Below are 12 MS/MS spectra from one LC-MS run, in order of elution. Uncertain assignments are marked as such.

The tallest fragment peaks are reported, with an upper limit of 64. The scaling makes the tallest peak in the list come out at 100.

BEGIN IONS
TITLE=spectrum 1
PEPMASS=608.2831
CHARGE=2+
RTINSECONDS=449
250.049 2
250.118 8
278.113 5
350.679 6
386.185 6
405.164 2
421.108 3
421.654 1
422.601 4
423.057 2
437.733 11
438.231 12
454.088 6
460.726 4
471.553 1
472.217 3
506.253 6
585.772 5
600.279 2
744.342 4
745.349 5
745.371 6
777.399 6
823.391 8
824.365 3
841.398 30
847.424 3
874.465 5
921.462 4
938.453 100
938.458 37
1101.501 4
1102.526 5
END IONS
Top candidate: NYPPGQHGM[+15.9949]AK [probable]
Assignments: y9+ 938.453 | y8+ 841.398 | a2+ 250.118 | y8-CH4SO+ 777.399 | b2+ 278.113 | y7+ 744.342 | y10+ 1101.501 | b4+ 472.217 | y8-NH3+ 824.365

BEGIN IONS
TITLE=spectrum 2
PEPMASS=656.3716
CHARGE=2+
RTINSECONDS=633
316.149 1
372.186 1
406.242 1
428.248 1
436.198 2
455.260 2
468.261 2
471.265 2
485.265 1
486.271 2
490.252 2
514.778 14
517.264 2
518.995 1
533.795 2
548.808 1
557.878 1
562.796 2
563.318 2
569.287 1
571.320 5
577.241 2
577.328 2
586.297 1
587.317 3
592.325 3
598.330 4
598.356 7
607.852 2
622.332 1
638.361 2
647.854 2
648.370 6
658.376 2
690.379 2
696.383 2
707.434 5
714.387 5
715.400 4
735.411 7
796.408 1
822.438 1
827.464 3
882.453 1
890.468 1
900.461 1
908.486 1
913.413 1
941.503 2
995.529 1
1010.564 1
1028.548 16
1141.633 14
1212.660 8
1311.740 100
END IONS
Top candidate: VAISNLHSNTKK [secure]
Assignments: prec+ 1311.740 | y9+ 1028.548 | y10+ 1141.633 | y9++ 514.778 | y11+ 1212.660 | b7+ 735.411 | b6+ 598.356 | y6+ 714.387 | y10++ 571.320 | y11-NH3++ 598.330 | y7+ 827.464 | y5+ 577.328 | y10-NH3++ 562.796 | prec-NH3++ 647.854 | y8+ 941.503 | y8++ 471.265 | y6-H2O+ 696.383 | b5+ 485.265 | int ISNL 428.248 | b8+ 822.438

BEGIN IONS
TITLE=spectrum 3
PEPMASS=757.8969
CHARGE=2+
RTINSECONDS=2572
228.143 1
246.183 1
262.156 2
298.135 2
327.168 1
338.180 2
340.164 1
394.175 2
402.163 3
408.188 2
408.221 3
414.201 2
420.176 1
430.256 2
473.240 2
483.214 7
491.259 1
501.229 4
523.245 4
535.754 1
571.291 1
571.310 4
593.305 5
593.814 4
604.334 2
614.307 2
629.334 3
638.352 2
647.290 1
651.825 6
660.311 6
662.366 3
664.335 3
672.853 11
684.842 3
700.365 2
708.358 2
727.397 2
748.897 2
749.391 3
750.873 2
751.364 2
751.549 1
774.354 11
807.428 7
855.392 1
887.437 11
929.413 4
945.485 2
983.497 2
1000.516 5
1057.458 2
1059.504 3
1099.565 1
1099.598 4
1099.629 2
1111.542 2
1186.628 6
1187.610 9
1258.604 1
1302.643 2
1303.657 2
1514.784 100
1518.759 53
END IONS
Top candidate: VLDKDHFGLDEVK [probable]
Assignments: prec+ 1514.784 | y10+ 1187.610 | y7+ 807.428 | y11++ 651.825 | b5+ 571.310 | b12++ 684.842 | prec-NH3++ 749.391 | y9+ 1059.504 | b6+ 708.358 | prec-H2O++ 748.897 | y11+ 13C 1303.657 | y11+ 1302.643 | y2+ 246.183

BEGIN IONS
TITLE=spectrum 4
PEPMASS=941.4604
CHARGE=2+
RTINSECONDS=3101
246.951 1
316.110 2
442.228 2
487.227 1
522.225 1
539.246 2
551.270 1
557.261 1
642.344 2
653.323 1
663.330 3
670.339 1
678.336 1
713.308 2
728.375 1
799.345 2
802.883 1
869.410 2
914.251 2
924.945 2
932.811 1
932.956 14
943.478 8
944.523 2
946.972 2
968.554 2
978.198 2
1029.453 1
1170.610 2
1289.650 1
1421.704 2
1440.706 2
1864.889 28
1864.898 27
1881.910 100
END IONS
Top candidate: QIAEDLGKLDSYSADEK [probable]
Assignments: prec+ 1881.910 | prec-NH3++ 932.956 | y12++ 663.330 | y7+ 799.345 | b11+ 1170.610 | a6+ 642.344 | b4+ 442.228 | b9+ 968.554 | y13+ 1440.706 | b5-H2O+ 539.246 | b5+ 557.261 | b6-NH3+ 653.323 | b6+ 670.339

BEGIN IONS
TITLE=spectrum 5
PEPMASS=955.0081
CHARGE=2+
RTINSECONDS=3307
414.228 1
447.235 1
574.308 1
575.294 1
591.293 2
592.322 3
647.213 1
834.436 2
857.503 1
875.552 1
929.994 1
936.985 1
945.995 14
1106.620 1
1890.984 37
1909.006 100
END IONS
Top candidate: QINHVGLITEVNSDEIK [uncertain]
Assignments: prec+ 1909.006 | prec-H2O++ 945.995 | b5+ 592.322 | y15++ 834.436 | y5+ 591.293 | b8-H2O+ 857.503 | b5-H2O+ 574.308 | b5-NH3+ 575.294

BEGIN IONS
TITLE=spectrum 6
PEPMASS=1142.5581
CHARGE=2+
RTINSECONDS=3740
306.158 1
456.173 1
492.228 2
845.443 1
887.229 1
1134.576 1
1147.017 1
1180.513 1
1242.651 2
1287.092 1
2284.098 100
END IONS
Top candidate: AC[+57.0215]LFLGSGSVIHGLHGEQDMR [uncertain]
Assignments: prec+ 2284.098 | b4+ 492.228 | b12+ 1242.651 | y2+ 306.158

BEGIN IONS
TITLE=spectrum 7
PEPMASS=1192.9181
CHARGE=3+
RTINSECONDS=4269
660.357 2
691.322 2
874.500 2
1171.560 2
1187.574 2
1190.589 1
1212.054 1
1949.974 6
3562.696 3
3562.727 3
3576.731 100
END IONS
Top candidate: ATTNNNRPDAAATTLDPQFANAAGGDFTLGNQTLK [uncertain]
Assignments: prec+ 3576.731 | y19+ 1949.974 | b14-H2O++ 691.322 | y6+ 660.357 | y8+ 874.500 | y23++ 1190.589 | b25-H2O++ 1212.054

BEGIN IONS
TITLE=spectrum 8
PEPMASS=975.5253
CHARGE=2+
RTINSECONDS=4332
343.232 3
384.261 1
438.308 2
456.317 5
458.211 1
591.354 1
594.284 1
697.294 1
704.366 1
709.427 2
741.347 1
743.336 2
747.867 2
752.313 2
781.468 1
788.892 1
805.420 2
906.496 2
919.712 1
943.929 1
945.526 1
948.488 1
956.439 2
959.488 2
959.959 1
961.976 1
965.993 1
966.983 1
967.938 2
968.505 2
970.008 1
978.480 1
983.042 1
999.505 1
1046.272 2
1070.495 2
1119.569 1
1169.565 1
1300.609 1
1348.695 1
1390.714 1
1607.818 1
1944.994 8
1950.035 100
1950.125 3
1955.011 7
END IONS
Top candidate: TLKLPIDVSIYDSQETK [probable]
Assignments: prec+ 1950.035 | b4+ 456.317 | b3+ 343.232 | y9+ 1070.495 | b4-H2O+ 438.308 | y13++ 747.867 | y14+ 1607.818 | y10+ 1169.565

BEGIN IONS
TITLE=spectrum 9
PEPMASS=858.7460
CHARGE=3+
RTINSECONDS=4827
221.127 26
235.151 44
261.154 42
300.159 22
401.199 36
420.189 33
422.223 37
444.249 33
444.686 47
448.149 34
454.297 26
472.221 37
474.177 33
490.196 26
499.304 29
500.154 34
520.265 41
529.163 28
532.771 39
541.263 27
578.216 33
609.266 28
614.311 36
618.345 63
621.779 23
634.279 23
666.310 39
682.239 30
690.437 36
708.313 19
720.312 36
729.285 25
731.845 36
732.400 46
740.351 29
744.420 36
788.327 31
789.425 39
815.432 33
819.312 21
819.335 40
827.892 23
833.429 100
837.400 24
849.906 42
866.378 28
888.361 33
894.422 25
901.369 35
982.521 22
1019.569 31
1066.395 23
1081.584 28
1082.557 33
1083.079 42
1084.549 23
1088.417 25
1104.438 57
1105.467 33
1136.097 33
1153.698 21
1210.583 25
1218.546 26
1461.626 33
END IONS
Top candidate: TDIAC[+57.0215]ANGDWILYTFTNPVTSSK [probable]
Assignments: y8+ 833.429 | y6+ 618.345 | b10+ 1104.438 | y7+ 732.400 | y5++ 261.154 | y10-NH3++ 532.771 | y4+ 422.223 | int GDWI 472.221 | b4+ 401.199 | y8-H2O+ 815.432 | b7-NH3+ 729.285

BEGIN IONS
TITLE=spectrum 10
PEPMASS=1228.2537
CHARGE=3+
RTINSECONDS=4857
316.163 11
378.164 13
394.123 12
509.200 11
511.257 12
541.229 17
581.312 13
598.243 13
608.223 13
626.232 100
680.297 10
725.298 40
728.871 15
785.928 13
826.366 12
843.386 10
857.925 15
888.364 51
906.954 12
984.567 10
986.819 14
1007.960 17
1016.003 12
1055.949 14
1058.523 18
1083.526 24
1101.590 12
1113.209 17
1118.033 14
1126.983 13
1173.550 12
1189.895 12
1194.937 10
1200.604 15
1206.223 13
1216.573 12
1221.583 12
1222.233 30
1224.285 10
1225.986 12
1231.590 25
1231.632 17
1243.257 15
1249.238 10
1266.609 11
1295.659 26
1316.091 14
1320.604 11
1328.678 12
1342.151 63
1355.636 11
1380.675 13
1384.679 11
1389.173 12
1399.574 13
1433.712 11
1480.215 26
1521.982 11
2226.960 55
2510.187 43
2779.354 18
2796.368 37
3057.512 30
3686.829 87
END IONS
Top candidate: NSILTDSEIAEGLILTC[+57.0215]QAHPTSETIYVDYDDV [uncertain]
Assignments: y5+ 626.232 | y19+ 2226.960 | y7+ 888.364 | y22+ 2510.187 | y6+ 725.298 | prec-H2O+++ 1222.233 | b28+ 3057.512 | int YVDY 541.229 | int YVD 378.164 | y5-H2O+ 608.223 | b26-H2O++ 1389.173 | b11+ 1173.550 | int DYD 394.123 | y24++ 1355.636 | b8-NH3+ 843.386

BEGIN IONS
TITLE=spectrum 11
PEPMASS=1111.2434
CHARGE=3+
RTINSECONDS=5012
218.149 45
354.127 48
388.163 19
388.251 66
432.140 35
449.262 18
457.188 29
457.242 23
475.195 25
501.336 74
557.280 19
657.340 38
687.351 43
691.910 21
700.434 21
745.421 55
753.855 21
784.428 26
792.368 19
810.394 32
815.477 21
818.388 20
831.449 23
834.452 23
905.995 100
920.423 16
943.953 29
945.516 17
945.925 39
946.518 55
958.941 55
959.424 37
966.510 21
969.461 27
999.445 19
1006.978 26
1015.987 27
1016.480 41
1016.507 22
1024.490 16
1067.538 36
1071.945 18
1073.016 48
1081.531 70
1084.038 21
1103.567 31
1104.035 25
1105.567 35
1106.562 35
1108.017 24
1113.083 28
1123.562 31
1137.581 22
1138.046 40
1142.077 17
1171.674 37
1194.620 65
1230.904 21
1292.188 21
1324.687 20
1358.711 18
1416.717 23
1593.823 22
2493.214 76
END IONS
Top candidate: GGLC[+57.0215]SVLMTIDKIDNDDSILILNSDQIIQK [probable]
Assignments: y16-H2O++ 905.995 | y4+ 501.336 | y3+ 388.251 | b18-H2O++ 958.941 | b7+ 687.351 | b19-NH3++ 13C 1016.480 | b18-NH3++ 959.424 | y10+ 1171.674 | prec-NH3+++ 1105.567 | b5-H2O+ 457.188 | b19-NH3++ 1015.987 | b5+ 475.195 | y7+ 831.449 | b21++ 1137.581 | b8+ 818.388 | b4+ 388.163 | y8+ 945.516 | y20-NH3++ 1142.077 | b19++ 1024.490

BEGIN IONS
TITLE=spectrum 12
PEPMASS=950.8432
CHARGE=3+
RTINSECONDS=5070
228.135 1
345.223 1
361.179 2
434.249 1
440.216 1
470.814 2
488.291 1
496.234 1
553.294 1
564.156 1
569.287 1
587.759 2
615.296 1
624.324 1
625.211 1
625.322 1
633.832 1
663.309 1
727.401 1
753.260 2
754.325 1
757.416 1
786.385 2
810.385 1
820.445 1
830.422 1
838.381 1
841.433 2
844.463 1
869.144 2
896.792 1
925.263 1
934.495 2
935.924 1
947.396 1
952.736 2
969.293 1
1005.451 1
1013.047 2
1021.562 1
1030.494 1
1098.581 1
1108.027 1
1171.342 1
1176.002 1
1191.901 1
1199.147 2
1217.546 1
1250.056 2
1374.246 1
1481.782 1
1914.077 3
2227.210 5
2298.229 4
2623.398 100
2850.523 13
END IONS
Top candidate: NIPEVAWQILDLSEKPTTLILDDAR [uncertain]
Assignments: y23+ 2623.398 | prec+ 2850.523 | y19+ 2227.210 | y20+ 2298.229 | y21++ 1199.147 | y3+ 361.179 | b5+ 553.294 | b2+ 228.135 | b6+ 624.324

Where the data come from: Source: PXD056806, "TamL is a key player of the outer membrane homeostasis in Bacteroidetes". Organism: Flavobacterium johnsoniae. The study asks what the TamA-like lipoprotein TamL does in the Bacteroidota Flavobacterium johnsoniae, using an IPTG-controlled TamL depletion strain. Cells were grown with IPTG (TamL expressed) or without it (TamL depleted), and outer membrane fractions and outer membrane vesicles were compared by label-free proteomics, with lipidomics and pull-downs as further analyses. The sample: medium: CYE medium. Digestion of the proteins employed trypsin. The instrument used was timsTOF Pro.